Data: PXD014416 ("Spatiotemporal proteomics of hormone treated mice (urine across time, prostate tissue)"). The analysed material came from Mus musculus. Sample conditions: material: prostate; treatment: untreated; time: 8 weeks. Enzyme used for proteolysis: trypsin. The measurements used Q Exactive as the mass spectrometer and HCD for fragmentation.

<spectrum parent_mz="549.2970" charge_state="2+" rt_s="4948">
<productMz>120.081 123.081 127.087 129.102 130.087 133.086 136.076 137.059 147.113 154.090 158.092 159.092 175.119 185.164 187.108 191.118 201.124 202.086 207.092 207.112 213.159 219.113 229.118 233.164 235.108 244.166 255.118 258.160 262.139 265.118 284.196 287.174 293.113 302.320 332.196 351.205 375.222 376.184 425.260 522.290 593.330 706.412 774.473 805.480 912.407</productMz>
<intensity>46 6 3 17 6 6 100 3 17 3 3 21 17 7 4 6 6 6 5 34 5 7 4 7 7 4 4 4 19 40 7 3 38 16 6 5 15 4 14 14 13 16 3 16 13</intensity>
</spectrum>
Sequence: YEVLAFLDK (near certain, 99%)
Precursor mass error: -0.9 ppm
Explained intensity: 68%
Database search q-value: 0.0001
Peak identities:
ion	m/z
imm F	120.081
y1-H2O	129.102
y1-NH3	130.087
imm Y	136.076
y1	147.113
VL-CO internal	185.164
AF-CO internal	191.118
EV-CO internal	201.124
VL internal	213.159
AF internal	219.113
EV internal	229.118
y2	262.139
a2	265.118
VLA internal	284.196
b2	293.113
LAF internal	332.196
y3	375.222
FLD internal	376.184
y4	522.290
y5	593.330
y6	706.412
y7	805.480